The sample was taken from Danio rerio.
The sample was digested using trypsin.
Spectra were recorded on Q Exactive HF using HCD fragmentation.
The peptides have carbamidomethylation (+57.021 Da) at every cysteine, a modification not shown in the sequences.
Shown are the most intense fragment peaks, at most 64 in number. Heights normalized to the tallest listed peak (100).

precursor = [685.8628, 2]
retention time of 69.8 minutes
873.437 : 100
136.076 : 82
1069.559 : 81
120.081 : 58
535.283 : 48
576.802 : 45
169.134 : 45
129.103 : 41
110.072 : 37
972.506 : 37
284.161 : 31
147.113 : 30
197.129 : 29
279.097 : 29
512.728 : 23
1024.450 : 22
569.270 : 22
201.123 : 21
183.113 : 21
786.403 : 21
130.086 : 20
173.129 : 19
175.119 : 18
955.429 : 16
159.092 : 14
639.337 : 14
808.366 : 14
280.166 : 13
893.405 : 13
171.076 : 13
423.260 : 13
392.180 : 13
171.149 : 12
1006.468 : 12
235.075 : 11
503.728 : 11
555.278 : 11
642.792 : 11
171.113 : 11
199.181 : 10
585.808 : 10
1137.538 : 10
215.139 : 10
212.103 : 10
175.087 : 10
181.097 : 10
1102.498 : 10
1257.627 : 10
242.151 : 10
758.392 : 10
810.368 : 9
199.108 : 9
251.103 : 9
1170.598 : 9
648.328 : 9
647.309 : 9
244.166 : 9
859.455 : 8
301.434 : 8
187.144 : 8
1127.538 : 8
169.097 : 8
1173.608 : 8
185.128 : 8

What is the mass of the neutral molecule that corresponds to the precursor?
The m/z less the proton mass (1.00728), all multiplied by 2, is 1369.711 Da.

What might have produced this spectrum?
LSTPVSFTDYIK, probability 99%

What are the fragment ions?
y1 147.113
y3 423.260
y5 639.337
y6 786.403
y7 873.437
y8 972.506
y9 1069.559
y9 2+ 535.283
y10 1170.598
y10 2+ 585.808
y11 1257.627
b2 201.123
y1-H2O 129.103
y1-NH3 130.086
y10-H2O 2+ 576.802
b2-H2O 183.113
b3-H2O 284.161
a2 173.129
internal PV-CO 169.134
internal TP-CO 171.113
internal TP-H2O 181.097
internal PV 197.129
internal TP 199.108
internal DY-CO 251.103
internal DY 279.097
internal DYI 392.180
internal PVSFTD 647.309
imm(F) 120.081
imm(Y) 136.076

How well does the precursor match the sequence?
Theory gives m/z 685.8637; the error is then -1.4 ppm.

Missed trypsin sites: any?
None were missed.

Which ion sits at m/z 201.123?
m/z 201.123: b2, the first 2 residues (LS), charge 1+.